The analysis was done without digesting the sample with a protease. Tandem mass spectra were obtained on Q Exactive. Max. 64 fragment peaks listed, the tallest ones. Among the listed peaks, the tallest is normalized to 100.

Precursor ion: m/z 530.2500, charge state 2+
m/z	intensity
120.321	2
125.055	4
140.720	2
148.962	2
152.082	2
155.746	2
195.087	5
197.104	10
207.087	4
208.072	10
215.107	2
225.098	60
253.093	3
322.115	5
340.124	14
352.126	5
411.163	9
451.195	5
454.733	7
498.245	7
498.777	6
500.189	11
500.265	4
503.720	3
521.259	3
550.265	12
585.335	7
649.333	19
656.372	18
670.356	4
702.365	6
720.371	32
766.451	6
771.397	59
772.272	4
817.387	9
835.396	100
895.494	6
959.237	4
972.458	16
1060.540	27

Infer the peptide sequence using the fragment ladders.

With m/z 530.2500 and charge 2+, the precursor has a neutral mass of 1058.485 Da.

The y-ion series, read from the C-terminus, with a start of 19.018 (water plus a proton):
y ion 451.195: +432.177 = a gap (residues unknown)
y ion 550.265: +99.070 = V
y ion 649.333: +99.068 = V
y ion 720.371: +71.038 = A
y ion 835.396: +115.025 = D
y ion 972.458: +137.062 = H
End of the y ladder to MH+: 87.03 = S

Reading the b ions from the N-terminus, with a proton (1.007) as the start:
b2 225.098: +224.091 = maybe H + S; order not shown
b3 340.124: +115.026 = D
b4 411.163: +71.039 = A

From these steps alone: SHDAVV<432.177>.

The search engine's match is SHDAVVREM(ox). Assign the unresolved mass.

REM(ox) weighs 432.179, for the gap of 432.177.
Whole peptide: calculated 1058.481 Da, measured 1058.485.

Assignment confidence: 99%
Marked peaks:
y3	451.195
y4	550.265
y5	649.333
y6	720.371
y7	835.396
y8	972.458
b2	225.098
b3	340.124
b4	411.163
y5-CH4SO	585.335
y6-CH4SO	656.372
y6-H2O	702.365
y7-CH4SO	771.397
y7-H2O	817.387
b2-H2O	207.087
b3-H2O	322.115
a2	197.104
precursor-CH4SO++	498.245
internal HD	253.093